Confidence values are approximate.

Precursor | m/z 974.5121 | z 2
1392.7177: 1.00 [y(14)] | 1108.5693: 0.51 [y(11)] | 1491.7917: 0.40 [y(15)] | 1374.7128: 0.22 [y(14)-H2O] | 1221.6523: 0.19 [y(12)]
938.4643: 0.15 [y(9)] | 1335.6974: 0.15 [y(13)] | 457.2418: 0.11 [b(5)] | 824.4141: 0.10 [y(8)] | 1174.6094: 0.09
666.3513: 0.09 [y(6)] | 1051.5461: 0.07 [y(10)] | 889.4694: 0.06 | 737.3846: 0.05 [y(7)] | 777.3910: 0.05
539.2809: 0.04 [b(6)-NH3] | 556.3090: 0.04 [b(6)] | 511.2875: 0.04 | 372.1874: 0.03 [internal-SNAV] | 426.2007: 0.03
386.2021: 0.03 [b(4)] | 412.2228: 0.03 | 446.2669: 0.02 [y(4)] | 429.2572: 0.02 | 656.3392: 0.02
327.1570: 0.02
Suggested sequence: ALSNAVGNLGLNSAYGDALK, probability 0.99
Chemical formula: C84H138N24O29
Calculated monoisotopic mass: 1947.0062 Da
Precursor error: +1.8 ppm
Matched intensity: 90%
Backbone bonds with an ion: 12 of 19
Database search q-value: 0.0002
Precursor neutral mass: 1947.010 Da

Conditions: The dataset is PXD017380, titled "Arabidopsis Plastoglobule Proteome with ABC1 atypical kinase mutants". Species of origin: Arabidopsis thaliana. The sample: strain: Col-0; time: 2.5 weeks growth; medium: soil, 16 hour photoperiod. Proteins were proteolysed with trypsin. Analysis was carried out on Q Exactive.